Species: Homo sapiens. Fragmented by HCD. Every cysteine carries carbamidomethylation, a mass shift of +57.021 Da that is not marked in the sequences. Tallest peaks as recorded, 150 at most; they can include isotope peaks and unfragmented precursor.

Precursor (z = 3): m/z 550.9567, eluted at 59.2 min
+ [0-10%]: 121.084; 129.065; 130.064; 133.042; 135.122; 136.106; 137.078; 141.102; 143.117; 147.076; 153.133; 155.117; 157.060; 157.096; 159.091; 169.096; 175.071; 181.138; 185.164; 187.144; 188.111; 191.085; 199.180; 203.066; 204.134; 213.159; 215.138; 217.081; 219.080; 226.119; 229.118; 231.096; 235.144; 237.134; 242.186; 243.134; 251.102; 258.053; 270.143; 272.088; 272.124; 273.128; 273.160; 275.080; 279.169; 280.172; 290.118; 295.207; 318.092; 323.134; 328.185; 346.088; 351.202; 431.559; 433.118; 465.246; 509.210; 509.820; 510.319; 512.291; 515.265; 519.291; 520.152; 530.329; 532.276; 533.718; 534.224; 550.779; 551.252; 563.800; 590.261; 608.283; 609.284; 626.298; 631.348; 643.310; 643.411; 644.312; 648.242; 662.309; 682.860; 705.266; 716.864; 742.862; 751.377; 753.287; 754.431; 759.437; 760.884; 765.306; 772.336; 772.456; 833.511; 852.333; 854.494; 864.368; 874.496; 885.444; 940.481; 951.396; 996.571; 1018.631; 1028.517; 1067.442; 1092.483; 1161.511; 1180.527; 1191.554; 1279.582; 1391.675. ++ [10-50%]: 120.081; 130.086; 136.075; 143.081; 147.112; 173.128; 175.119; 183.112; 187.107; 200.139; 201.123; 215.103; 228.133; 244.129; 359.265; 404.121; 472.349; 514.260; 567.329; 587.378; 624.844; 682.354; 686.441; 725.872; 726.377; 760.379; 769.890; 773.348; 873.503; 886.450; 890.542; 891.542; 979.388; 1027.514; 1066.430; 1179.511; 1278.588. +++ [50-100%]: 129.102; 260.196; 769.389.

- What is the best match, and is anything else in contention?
    ISSDDDKGFVDLVIK 99%

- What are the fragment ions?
  120.081: immonium F
121.084: immonium F M+1
129.102: y_1-H2O
130.086: y_1-NH3
147.076: internal SS-CO
147.112: y_1
157.060: internal SS-H2O
173.128: a_2
175.071: internal SS
183.112: b_2-H2O
185.164: internal LV-CO
187.107: internal VD-CO
188.111: internal VD-CO M+1
201.123: b_2
203.066: internal SD
213.159: internal LV
215.103: internal VD
229.118: internal DL
242.186: y_2-H2O
244.129: internal DK
260.196: y_2
270.143: b_3-H2O
318.092: internal SDD
328.185: internal VDL
346.088: internal DDD
359.265: y_3
433.118: internal SDDD
472.349: y_4
509.820: y_9^2
510.319: y_9^2 M+1
567.329: y_10^2
587.378: y_5
590.261: b_11^2
624.844: y_11^2
682.354: y_12^2
682.860: y_12^2 M+1
686.441: y_6
716.864: y_13-H2O^2
725.872: y_13^2
726.377: y_13^2 M+1
760.379: y_14-H2O^2
760.884: y_14-H2O^2 M+1
769.389: y_14^2
769.890: y_14^2 M+1
833.511: y_7
873.503: y_8-NH3
890.542: y_8
891.542: y_8 M+1
1018.631: y_9
1161.511: b_11-H2O
1179.511: b_11
1391.675: b_13

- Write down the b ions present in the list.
  b2, b11 and b13.

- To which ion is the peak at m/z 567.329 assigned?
  The peak at m/z 567.329 belongs to y_10^2, i.e. the last 10 residues (DKGFVDLVIK), charge 2+.

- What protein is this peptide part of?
  NADH-cytochrome b5 reductase 3 (CYB5R3, P00387), residues 97 to 111.